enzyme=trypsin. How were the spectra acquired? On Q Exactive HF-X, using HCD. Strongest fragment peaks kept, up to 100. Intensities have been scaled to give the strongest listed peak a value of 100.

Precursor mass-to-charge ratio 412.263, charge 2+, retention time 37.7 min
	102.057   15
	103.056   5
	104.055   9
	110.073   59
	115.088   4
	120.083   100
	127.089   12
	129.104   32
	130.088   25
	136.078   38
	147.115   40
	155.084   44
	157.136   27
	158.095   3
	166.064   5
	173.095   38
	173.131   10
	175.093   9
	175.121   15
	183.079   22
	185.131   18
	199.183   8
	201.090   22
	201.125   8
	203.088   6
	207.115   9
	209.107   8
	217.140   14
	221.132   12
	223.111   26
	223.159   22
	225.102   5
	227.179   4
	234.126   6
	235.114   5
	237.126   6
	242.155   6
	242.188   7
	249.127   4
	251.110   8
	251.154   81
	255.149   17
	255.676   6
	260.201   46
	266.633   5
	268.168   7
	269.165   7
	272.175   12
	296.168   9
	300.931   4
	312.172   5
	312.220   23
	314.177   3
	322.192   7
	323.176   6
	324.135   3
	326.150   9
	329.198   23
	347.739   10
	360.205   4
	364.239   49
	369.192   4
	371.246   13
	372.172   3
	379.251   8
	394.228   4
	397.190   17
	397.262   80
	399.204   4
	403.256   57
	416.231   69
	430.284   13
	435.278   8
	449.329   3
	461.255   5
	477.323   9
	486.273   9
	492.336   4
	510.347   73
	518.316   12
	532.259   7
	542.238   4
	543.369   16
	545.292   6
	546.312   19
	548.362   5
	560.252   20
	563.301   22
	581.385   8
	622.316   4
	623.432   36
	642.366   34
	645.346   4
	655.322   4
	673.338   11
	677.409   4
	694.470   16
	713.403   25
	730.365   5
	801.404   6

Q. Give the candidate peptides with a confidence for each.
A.
* EALLHLK, very high, 99%

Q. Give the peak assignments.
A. {"a1": 102.06, "imm H": 110.07, "y1-H2O": 129.10, "y1-NH3": 130.09, "y1": 147.12, "a2": 173.10, "b2-H2O": 183.08, "b2": 201.09, "y2-H2O": 242.19, "y4²⁺": 255.68, "y2": 260.20, "b3-H2O": 296.17, "y5²⁺": 312.22, "b3": 314.18, "y6²⁺": 347.74, "int. LLH": 364.24, "y3-H2O": 379.25, "y3": 397.26, "parent-H2O²⁺": 403.26, "int. ALLH": 435.28, "int. LLHL": 477.32, "y4-H2O": 492.34, "y4": 510.35, "b5-H2O": 546.31, "y5": 623.43, "b6": 677.41, "y6": 694.47}